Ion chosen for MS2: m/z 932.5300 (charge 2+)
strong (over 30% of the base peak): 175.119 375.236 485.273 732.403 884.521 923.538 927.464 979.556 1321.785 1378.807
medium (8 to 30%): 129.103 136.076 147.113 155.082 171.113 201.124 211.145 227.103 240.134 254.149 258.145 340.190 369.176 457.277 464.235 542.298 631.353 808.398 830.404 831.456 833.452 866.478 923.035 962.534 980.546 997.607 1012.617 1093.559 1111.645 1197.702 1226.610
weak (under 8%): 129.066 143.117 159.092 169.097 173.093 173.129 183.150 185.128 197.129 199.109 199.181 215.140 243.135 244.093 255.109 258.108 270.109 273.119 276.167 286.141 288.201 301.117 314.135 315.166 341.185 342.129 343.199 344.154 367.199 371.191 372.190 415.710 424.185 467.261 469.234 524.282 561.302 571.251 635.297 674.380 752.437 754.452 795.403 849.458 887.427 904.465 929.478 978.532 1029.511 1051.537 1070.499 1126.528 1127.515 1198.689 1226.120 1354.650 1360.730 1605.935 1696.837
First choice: KEGGLGPLNIPLLADVTR with an M+1 precursor
Confidence: 90%
Theoretical neutral mass: 1862.0625 Da
Cleavages seen: 13 of 17
Protein's organism: Homo sapiens
Order taken from the database: K1-E2, P7-L8, P11-L12, A14-D15
Matched peaks:
884.52 y8
1378.81 y13
1321.79 y12
175.12 y1
923.54 precursor-NH3++
979.56 b10
375.24 y3
485.27 b5
997.61 y9
1111.65 y10
542.30 b6
240.13 b2-H2O
866.48 b9
258.15 b2
457.28 a5
155.08 internal GP
201.12 internal VT
211.15 internal PL
962.53 b10-NH3
923.04 precursor-H2O++
171.11 internal GL
244.09 internal EGG
524.28 b6-H2O
1605.94 y16
143.12 internal GL-CO
467.26 b5-H2O
183.15 internal PL-CO
315.17 b3
561.30 y5
372.19 b4
276.17 y2
849.46 b9-NH3
185.13 internal LA
752.44 b8
674.38 y6
173.13 internal VT-CO
286.14 internal ADV
Looks chimeric with: GDGAELIWDKDDPSAMDFVTSAANLR (3+, m/z 932.10): b4 301.12, y6 631.35, y7 732.40, y9 978.53, y10 1093.56

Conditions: Sample organism: Homo sapiens. The erythroleukemia cell lines K562 and UT7 were analysed alongside, and each sample was split into SCX fractions. Sample conditions: material: cord blood-derived erythroid cells; fraction: SCX fraction 2; method: Q Exactive, label-free. Digestion of the proteins employed trypsin. Frag. method: HCD.